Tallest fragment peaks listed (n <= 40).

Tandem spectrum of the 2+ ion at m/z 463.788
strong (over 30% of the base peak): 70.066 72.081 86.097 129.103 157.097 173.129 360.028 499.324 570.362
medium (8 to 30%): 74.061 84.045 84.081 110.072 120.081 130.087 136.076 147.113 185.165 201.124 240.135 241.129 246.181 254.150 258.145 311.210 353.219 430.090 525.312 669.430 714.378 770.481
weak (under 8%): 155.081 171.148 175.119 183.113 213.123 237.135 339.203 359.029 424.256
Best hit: GVTVAPGVVK
Certainty: 99%
Next best: none
Modified residues: none
Chemical formula: C42H75N11O12
Monoisotopic mass: 925.5597 Da
Neutral mass: 925.561 Da
Fragment assignments:
70.07 → imm. P
72.08 → imm. V
74.06 → imm. T
84.08 → imm. K-NH3
129.10 → a2
130.09 → y1-NH3
147.11 → y1
155.08 → internal PG
157.10 → b2
173.13 → internal VT-CO
183.11 → internal VT-H2O
201.12 → internal VT
240.14 → b3-H2O
246.18 → y2
254.15 → internal PGV
258.15 → b3
339.20 → b4-H2O
353.22 → internal PGVV
499.32 → y5
570.36 → y6
669.43 → y7
770.48 → y8

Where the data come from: Sample: Verticillium dahliae JR2. Conditions of this sample: strain: JR2; material: mycelium; medium: simulated xylem medium; time: 2 days; extract: GFP pull-down eluate. Protein digestion was performed with trypsin. MS instrument: Q Exactive HF. Multiply charged fragments may be listed at their singly charged m/z, since the data were charge-deconvoluted.